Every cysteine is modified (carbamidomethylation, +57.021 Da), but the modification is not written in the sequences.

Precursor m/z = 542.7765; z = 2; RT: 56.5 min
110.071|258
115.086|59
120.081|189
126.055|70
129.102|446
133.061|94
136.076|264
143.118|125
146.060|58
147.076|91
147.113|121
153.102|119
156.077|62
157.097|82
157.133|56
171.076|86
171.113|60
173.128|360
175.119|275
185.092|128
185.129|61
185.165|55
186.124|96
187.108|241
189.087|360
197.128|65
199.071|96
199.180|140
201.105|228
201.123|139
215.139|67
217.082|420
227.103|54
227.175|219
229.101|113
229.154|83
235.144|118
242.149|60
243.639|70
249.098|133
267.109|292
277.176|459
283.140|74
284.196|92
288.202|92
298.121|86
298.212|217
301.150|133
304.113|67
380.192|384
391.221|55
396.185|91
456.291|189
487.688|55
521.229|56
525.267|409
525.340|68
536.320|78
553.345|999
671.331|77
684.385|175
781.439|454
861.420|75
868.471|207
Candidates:
- SESPMPPLAR, probability 99%
Modified residues: none
Monoisotopic mass: 1083.5383 Da
Precursor error: +0.2 ppm
Bonds covered: 6 of 9
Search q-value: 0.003
Protein: Na(+)/H(+) exchange regulatory cofactor NHE-RF1 (NHERF1, Q3SZK8)
Protein positions: 286-295
Species: Bos taurus
Neutral mass: 1083.538 Da
Termini: one end was not made by the enzyme
What each peak is: y1 at 175.119, y4 at 456.291, y5 at 553.345, y5²⁺ at 277.176, y6 at 684.385, y7 at 781.439, y7²⁺ at 391.221, y8 at 868.471, b2 at 217.082, b3 at 304.113, y5-NH3 at 536.320, b2-H2O at 199.071, a2 at 189.087

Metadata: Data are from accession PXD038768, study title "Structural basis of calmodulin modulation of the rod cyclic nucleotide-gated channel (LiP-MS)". The biological material was derived from Bos taurus. Sample details: material: rod outer segment membranes. Proteins were proteolysed with trypsin. The measurements used Orbitrap Exploris 480 as the mass spectrometer and HCD for fragmentation.